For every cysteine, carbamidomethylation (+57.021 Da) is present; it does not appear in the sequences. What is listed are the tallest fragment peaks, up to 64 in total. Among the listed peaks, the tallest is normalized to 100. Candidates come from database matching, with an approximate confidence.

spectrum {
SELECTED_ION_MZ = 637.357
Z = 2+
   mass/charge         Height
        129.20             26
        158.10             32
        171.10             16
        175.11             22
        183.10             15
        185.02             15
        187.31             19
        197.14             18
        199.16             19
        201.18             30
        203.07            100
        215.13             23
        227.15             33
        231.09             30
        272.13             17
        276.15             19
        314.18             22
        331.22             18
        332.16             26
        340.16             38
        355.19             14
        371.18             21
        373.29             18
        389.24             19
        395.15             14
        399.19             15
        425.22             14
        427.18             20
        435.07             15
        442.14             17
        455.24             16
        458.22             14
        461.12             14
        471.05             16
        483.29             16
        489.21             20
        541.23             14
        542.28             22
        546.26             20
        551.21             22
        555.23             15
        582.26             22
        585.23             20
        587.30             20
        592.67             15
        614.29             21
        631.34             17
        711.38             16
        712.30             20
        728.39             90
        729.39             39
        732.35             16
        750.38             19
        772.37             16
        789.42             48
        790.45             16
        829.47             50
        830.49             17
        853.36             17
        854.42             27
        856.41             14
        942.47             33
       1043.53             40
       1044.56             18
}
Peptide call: MVTLTPEIIEK (0.99)
Calculated mass: 1272.6999 Da
Matched intensity: 42%
Backbone bonds with an ion: 8 of 10
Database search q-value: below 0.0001
Protein match: Peptidase S1 and S6, chymotrypsin/Hap (Tery_4416, Q10WH0)
Location: 310-320
Species: Trichodesmium erythraeum
Order not shown by the fragments: M1-V2, E10-K11
What each peak is: a(2) at 203.07, b(2) at 231.09, y(2) at 276.15, b(3)-H2O at 314.18, b(3) at 332.16, y(3)-H2O at 371.18, y(3) at 389.24, b(4)-H2O at 427.18, b(5) at 546.26, y(5)-NH3 at 614.29, y(5) at 631.34, y(6)-NH3 at 711.38, y(6) at 728.39, y(6) isotope at 729.39, b(7) at 772.37, y(7) at 829.47, y(7) isotope at 830.49, y(8) at 942.47, y(9) at 1043.53, y(9) isotope at 1044.56

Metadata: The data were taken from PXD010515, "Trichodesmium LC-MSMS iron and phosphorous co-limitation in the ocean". Organism(s): Trichodesmium erythraeum IMS101. Conditions of this sample: strain: IMS101. Proteins were proteolysed with trypsin. The experiment used Orbitrap Fusion as its mass spectrometer. Expect fragment mass errors of up to 0.5 m/z.